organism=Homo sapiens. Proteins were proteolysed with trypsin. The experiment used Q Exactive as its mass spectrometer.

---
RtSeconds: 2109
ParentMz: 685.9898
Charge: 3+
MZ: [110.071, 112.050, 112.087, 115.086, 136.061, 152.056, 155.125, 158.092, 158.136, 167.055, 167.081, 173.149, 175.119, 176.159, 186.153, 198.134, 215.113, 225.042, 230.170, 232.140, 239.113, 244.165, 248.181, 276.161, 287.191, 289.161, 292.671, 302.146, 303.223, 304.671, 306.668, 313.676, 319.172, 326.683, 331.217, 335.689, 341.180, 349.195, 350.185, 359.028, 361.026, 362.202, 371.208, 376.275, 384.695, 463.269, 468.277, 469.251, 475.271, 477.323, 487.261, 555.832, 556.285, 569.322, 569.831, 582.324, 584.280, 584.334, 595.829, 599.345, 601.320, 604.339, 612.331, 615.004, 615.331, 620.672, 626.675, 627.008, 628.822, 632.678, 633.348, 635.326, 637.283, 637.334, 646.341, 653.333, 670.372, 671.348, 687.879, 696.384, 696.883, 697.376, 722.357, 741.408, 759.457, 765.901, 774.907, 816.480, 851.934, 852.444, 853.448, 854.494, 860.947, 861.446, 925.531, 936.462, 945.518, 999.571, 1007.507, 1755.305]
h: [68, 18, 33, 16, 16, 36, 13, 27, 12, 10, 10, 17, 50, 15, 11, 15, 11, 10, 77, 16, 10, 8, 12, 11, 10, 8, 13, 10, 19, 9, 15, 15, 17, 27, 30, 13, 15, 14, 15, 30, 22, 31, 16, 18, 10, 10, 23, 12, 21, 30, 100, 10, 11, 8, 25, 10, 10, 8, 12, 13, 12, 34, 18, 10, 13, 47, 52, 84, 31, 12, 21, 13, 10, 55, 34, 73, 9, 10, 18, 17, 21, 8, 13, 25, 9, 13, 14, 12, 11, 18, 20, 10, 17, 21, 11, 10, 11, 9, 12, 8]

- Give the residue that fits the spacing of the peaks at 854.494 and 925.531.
  Here the gap is 71.037, a match for alanine (A) with its residue mass of 71.037.

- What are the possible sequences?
  [+229.1629]-THTTALAGRS[+79.9663]PS[+79.9663]PASGR (confidence 0.99)

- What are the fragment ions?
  [(175.119, "y1"), (232.140, "y2"), (319.172, "y3"), (487.261, "y5"), (331.217, "b1"), (468.277, "b2"), (569.322, "b3"), (670.372, "b4"), (335.689, "b4²⁺"), (741.408, "b5"), (371.208, "b5²⁺"), (854.494, "b6"), (925.531, "b7"), (463.269, "b7²⁺"), (569.831, "b9²⁺"), (653.333, "b10²⁺"), (158.092, "y1-NH3"), (215.113, "y2-NH3"), (302.146, "y3-NH3"), (469.251, "y5-H2O"), (556.285, "y6-H3PO4"), (276.161, "b3-H2O²⁺"), (326.683, "b4-H2O²⁺"), (362.202, "b5-H2O²⁺"), (604.339, "b10-H3PO4²⁺"), (303.223, "a1"), (110.071, "imm. H"), (112.087, "imm. R-NH3"), (230.170, "intact tag")]